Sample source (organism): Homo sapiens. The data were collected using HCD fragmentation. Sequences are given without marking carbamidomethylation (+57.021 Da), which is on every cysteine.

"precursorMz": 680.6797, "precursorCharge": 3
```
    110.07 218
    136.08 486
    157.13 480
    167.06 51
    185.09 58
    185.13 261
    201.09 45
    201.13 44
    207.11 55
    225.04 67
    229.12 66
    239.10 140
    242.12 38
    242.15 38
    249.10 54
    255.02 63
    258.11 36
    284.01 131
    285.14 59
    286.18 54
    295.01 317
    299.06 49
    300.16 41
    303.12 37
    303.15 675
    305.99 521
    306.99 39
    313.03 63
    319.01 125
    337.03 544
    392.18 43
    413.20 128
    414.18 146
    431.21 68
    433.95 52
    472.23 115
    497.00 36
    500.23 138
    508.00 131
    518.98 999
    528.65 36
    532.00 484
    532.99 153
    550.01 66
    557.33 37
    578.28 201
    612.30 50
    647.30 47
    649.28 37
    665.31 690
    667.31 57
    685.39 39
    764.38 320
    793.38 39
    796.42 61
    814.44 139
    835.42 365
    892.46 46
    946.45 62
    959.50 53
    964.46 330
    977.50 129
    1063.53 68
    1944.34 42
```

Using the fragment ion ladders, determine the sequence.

The precursor appears at m/z 680.6797 with charge 3+; its neutral mass is 2039.017 Da.

y series, read from the C-terminus, starting from water plus a proton (19.018):
y2 303.15: +284.13 = a gap that may be F + H (this step gives no order)
y3 431.21: +128.06 = Q
y4 578.28: +147.07 = F
y5 665.31: +87.03 = S
y6 764.38: +99.07 = V
y7 835.42: +71.04 = A
y8 964.46: +129.04 = E
y9 1063.53: +99.07 = V
MH+ - last y ion: 976.49 = a stretch that the mass alone does not identify

We read the b series from the N-terminus, starting from a proton (1.007):
b2 185.13: +184.12 = a gap that may be A + L/I (this step gives no order)
b3 286.18: +101.05 = T
b ion 557.33: +271.15 = a stretch that the mass alone does not identify
b ion 685.39: +128.06 = Q
b ion 814.44: +129.05 = E
b ion 977.50: +163.06 = Y

That gives [184.12 Da]T[271.15 Da]QEYVEAVSFQ[284.13 Da]; these steps do not settle the rest.

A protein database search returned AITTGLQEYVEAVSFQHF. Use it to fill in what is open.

AI weighs 184.121, for the gap of 184.12.
TGL weighs 271.153, for the gap of 271.15.
HF weighs 284.127, for the gap of 284.13.
Total: 2039.000 Da calculated, 2039.017 Da from the precursor.

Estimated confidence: 0.99
Ions assigned: imm H (110.07), imm Y (136.08), a2 (157.13), b2 (185.13), internal EA (201.09), internal VE-CO (201.13), internal VE (229.12), internal LQ (242.15), internal QE (258.11), y2-H2O (285.14), b3 (286.18), internal VEA (300.16), y2 (303.15), y3-H2O (413.20), y3-NH3 (414.18), y3 (431.21), internal SFQH (500.23), b6 (557.33), y4 (578.28), y5-H2O (647.30), y5 (665.31), b7 (685.39), y6 (764.38), b8-H2O (796.42), b8 (814.44), y7 (835.42), y8-H2O (946.45), b9-H2O (959.50), y8 (964.46), b9 (977.50), y9 (1063.53)